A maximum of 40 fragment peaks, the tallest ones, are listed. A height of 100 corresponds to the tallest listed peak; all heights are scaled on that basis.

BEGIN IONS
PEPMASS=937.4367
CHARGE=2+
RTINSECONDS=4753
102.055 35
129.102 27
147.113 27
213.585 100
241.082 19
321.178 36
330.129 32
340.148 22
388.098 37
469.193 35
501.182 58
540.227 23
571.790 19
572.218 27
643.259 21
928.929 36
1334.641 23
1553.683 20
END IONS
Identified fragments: {"y1": 147.113, "y3": 321.178, "y11": 1334.641, "b3": 340.148, "b4": 469.193, "b5": 540.227, "b13": 1553.683, "y1-H2O": 129.102, "precursor-NH3 2+": 928.929, "EEA internal": 330.129, "imm(E)": 102.055}
Sequences that fit:
* (pyro)-QVEEAEEEIDRLESSK (highly likely, 90%)
Elemental formula: C77H124N20O34 | Monoisotopic mass: 1872.8589 Da | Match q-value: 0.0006 | Taxon: Mus musculus | Order not fixed by the main ion series: Q1-E3, E6-E13

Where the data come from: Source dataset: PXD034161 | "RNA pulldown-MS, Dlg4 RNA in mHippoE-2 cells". This sample is of Mus musculus origin. Sample details: strain: mHippoE-2; material: hippocampal cell line lysate; extract: RNA pulldown, streptavidin-agarose, biotin elution. Digestion was done with trypsin. Acquired on Q Exactive HF.